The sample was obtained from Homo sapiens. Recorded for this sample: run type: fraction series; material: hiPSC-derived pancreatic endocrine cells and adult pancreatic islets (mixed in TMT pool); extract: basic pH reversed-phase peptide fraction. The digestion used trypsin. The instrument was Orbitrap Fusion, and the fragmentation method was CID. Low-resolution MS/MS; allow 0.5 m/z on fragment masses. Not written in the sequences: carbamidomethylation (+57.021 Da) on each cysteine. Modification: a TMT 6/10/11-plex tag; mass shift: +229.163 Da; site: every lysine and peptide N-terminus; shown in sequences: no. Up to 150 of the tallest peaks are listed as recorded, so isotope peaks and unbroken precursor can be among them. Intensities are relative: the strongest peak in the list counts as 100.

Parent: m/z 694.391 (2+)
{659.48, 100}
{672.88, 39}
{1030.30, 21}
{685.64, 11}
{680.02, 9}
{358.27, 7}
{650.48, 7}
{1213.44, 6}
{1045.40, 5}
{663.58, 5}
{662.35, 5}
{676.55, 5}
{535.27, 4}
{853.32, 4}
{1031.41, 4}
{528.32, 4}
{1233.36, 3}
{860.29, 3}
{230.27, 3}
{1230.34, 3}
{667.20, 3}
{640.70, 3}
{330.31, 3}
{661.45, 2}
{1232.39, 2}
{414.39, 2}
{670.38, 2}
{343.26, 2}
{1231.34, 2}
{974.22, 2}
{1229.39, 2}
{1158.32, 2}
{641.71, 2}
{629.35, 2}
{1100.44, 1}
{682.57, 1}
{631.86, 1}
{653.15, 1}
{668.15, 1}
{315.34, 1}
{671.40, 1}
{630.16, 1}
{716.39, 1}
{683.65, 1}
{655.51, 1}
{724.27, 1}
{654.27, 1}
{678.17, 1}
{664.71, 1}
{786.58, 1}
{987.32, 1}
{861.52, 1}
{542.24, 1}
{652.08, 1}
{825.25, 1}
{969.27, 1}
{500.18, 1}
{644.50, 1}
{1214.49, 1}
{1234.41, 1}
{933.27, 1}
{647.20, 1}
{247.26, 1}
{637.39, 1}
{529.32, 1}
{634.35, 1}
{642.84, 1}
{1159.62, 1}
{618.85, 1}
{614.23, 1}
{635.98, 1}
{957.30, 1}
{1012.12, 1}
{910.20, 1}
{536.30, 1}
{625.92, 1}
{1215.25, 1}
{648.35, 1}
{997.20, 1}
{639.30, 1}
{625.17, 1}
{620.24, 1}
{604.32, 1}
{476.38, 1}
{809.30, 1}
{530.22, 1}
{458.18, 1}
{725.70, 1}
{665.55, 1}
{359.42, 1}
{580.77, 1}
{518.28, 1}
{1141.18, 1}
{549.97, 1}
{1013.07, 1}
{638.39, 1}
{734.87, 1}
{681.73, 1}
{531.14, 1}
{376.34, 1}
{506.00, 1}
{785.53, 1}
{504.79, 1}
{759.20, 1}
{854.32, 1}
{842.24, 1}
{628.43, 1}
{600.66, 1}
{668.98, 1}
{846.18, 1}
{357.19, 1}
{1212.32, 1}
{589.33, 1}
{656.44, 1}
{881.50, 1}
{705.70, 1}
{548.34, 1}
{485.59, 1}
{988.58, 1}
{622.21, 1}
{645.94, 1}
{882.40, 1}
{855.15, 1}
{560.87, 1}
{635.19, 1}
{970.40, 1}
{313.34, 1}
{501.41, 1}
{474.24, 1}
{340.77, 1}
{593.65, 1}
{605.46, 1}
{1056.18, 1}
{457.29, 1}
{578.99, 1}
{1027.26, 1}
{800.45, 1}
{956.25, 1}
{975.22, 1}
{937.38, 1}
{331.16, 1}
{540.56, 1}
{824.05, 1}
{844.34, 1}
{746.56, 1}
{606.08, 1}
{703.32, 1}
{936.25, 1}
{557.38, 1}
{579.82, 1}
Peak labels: 1030.30 -> y10 | 358.27 -> b1 | 1213.44 -> b10 | 330.31 -> a1 | 685.64 -> p-H2O++ | 359.42 -> b1 M+1 | 1031.41 -> y10 M+1 | 1214.49 -> b10 M+1
Suggested sequence: QPSSSPSSIIR (prob. 98%)
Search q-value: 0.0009; Precursor neutral mass: 1386.767 Da